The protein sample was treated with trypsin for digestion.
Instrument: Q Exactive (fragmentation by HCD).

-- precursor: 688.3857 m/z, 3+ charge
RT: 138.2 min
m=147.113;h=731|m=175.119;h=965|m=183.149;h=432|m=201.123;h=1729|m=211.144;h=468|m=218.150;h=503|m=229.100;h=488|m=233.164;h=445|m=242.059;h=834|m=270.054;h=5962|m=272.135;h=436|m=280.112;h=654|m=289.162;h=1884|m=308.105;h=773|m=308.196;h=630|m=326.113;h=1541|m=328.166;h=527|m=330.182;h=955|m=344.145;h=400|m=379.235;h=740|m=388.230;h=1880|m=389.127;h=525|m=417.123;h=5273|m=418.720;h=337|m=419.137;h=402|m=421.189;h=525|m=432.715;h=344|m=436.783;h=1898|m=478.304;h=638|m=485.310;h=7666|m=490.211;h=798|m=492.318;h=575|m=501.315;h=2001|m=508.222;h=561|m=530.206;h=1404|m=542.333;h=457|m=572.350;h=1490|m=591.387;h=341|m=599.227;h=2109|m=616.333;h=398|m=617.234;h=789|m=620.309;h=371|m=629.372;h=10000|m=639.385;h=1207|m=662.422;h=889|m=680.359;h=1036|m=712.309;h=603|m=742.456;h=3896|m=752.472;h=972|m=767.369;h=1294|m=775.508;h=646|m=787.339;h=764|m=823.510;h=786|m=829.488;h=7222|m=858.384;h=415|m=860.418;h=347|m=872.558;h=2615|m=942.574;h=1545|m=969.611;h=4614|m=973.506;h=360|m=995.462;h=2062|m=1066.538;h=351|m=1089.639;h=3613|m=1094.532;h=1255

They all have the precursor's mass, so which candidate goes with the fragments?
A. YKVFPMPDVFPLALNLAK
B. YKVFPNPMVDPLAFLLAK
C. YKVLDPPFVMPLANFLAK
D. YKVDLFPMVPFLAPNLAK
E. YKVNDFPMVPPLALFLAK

The peptide is YKVNDFPMVPPLALFLAK (E). The counts of b and y ions that match are 2 for A, 7 for B, 3 for C, 3 for D and 15 for E.

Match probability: 0.99
Marked peaks: y(1) = 147.113 | y(2)-NH3 = 201.123 | y(2) = 218.150 | int(PPL) = 308.196 | int(PMV) = 328.166 | int(PPLA) = 379.235 | b(7)²⁺ = 432.715 | y(8)²⁺ = 436.783 | y(4) = 478.304 | y(9)²⁺ = 485.310 | int(PPLAL) = 492.318 | int(PLALF) = 542.333 | y(5) = 591.387 | b(5) = 620.309 | int(PPLALF) = 639.385 | y(6) = 662.422 | b(6) = 767.369 | y(7) = 775.508 | y(8) = 872.558 | y(9) = 969.611 | b(8) = 995.462 | a(9) = 1066.538 | b(9) = 1094.532